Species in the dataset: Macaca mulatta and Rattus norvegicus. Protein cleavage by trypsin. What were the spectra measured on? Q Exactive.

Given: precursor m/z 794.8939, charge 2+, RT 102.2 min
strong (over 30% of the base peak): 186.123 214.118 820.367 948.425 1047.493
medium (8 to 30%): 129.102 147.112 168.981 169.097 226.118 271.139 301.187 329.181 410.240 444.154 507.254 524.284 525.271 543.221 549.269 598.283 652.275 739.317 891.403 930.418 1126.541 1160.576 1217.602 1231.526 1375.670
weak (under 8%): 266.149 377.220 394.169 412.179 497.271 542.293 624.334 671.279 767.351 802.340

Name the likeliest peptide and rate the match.
1) NVGTGLVGAPACGDVMK - very high

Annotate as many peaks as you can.
- y1-H2O, 129.102
- y1, 147.112
- internal AP, 169.097
- a2, 186.123
- b2, 214.118
- internal GAP, 226.118
- b3, 271.139
- internal GTGL, 329.181
- y3, 377.220
- b5-NH3, 412.179
- internal PACGD, 444.154
- b6-H2O, 524.284
- b6, 542.293
- internal PACGDV, 543.221
- y5, 549.269
- b7-NH3, 624.334
- y6, 652.275
- y8, 820.367
- y9, 891.403
- y10-H2O, 930.418
- y10, 948.425
- y11, 1047.493
- y12, 1160.576
- y13, 1217.602
- y15, 1375.670

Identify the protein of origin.
Iron-sulfur cluster assembly enzyme ISCU (ISCU, A0A1D5RCM1, Macaca mulatta), residues 58 to 74; number of other genes with the same peptide: 3.